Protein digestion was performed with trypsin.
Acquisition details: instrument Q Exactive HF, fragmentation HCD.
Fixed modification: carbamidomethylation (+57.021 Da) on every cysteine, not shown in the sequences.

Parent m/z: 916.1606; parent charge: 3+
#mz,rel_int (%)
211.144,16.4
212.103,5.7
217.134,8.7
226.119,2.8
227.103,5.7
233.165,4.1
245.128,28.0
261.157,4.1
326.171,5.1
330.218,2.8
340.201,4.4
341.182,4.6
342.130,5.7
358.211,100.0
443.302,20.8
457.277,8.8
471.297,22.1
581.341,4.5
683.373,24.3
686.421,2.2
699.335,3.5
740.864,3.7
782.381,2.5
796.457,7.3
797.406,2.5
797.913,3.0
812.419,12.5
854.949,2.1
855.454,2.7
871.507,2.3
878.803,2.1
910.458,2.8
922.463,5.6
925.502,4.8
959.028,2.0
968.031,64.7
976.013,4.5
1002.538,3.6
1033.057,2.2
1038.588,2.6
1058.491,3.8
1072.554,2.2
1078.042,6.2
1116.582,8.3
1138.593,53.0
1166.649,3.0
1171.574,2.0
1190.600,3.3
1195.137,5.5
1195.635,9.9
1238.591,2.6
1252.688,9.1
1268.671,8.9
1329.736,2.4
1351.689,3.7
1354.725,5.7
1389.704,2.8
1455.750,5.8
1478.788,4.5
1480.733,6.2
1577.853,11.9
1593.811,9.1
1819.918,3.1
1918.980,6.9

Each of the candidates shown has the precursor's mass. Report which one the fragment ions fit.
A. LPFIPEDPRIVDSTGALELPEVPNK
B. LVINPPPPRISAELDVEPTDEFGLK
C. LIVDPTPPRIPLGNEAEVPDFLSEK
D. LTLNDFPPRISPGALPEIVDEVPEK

A. Match counts for b and y ions: 18 for A, 1 for B, 0 for C and 0 for D.

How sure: 0.99
Fragment matches:
- 358.211: b3
- 968.031: y18^2
- 1138.593: y21^2
- 245.128: PF internal
- 683.373: y6
- 471.297: b4
- 443.302: a4
- 211.144: b2
- 812.419: b7
- 1195.635: b22^2 iso1
- 1268.671: y23^2
- 457.277: y4
- 217.134: PF-CO internal
- 796.457: y7
- 227.103: PE internal
- 342.130: PED internal
- 212.103: PN internal
- 1354.725: y13
- 1195.137: b22^2
- 326.171: PEV internal
- 925.502: y8
- 341.182: y3-NH3
- 581.341: PRIVD internal
- 976.013: b18^2
- 340.201: b3-H2O
- 261.157: y2
- 699.335: PFIPED internal
- 1166.649: y11
- 330.218: a3
- 855.454: b16^2 iso1
- 1038.588: y9
- 854.949: b16^2
- 959.028: y18-H2O^2